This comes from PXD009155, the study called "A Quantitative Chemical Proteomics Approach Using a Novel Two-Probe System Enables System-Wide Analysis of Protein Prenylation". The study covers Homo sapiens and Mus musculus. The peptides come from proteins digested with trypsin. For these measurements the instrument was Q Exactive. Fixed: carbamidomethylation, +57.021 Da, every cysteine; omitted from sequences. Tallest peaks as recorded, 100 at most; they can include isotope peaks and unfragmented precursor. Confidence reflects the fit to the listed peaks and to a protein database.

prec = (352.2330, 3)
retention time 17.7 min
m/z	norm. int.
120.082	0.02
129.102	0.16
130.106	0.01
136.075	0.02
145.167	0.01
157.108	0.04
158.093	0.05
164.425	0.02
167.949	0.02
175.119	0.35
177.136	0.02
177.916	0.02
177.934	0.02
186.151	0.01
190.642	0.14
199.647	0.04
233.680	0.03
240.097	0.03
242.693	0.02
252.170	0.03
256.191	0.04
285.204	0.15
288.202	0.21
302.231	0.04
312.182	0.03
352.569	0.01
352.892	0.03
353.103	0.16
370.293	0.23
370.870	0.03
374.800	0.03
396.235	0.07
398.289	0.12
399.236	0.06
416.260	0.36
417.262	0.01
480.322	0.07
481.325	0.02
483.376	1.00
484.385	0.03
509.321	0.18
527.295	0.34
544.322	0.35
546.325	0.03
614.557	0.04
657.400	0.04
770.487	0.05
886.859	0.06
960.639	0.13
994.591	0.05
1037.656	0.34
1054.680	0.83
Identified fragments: 175.119 y1; 288.202 y2; 416.260 y3; 544.322 y4; 657.400 y5; 770.487 y6; 285.204 b2; 398.289 b3; 199.647 b3++; 256.191 b4++; 157.108 y1-H2O; 158.093 y1-NH3; 399.236 y3-NH3; 527.295 y4-NH3; 190.642 b3-H2O++; 370.293 a3; 1054.680 p; 417.262 y3 iso1
Candidate: RKLLQQIR - 0.99
Molecular formula: C46H87N17O11
Monoisotopic mass: 1053.6771 Da
Share of listed intensity explained: 55%
Backbone bonds with an ion: 6 of 7
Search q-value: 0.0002
Residues whose order the peaks leave open: R1-K2